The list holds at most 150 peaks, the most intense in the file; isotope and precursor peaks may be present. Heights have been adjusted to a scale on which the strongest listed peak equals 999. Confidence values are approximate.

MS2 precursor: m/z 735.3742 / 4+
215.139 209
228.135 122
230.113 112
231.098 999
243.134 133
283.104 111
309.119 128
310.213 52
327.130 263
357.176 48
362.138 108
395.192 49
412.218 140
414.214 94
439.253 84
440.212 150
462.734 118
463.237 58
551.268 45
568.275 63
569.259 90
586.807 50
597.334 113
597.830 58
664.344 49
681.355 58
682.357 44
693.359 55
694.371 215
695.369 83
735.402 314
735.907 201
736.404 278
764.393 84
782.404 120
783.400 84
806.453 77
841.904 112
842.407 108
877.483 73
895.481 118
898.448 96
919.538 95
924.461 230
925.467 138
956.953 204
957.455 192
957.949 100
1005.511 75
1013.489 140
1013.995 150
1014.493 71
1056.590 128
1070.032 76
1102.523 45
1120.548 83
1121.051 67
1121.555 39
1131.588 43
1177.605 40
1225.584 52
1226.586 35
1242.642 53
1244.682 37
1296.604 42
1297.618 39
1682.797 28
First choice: QTNLELTLLTEEEKAATEPLKSHMPD
ID confidence: high, 90%
Alternative assignments: -
Chemical formula: C126H208N32O46S; Error: +1.2 ppm; Explained intensity: 66%; Cleavages seen: 12 of 25; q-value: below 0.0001; Taxon: Mus musculus
Marked peaks: 215.139: internal LT, 228.135: internal NL, 230.113: b2, 231.098: y2, 243.134: internal LE, 327.130: b3-NH3, 357.176: internal NLE, 362.138: y3, 414.214: y7++, 440.212: b4-NH3, 462.734: y8++, 463.237: y8++ isotope, 568.275: b5-H2O, 569.259: b5-NH3, 681.355: b6-H2O, 682.357: b6-H2O isotope, 694.371: internal PLKSHM, 695.369: internal PLKSHM isotope, 782.404: b7-H2O, 841.904: y15++, 842.407: y15++ isotope, 895.481: b8-H2O, 924.461: y8, 925.467: y8 isotope, 956.953: y17++, 957.455: y17++ isotope, 957.949: y17++ 2nd isotope, 1013.489: y18++, 1013.995: y18++ isotope, 1014.493: y18++ 2nd isotope, 1070.032: y19++, 1120.548: y20++, 1121.051: y20++ isotope, 1121.555: y20++ 2nd isotope, 1225.584: y11, 1226.586: y11 isotope, 1296.604: y12, 1297.618: y12 isotope, 1682.797: y15

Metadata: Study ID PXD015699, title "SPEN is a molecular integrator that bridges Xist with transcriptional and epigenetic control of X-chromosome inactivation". The sample derives from Mus musculus. The study asks how the Xist-binding protein SPEN mediates gene silencing during X-chromosome loss of activity in mouse embryos and embryonic stem cells. Proteomics after GFP-trap pull-down from nuclear extracts was used to identify protein partners of SPEN's SPOC domain. Sample details: material: nuclear extract; extract: GFP-trap immunoprecipitate. The peptides come from proteins digested with trypsin. Instrument: Q Exactive HF-X (fragmentation by HCD).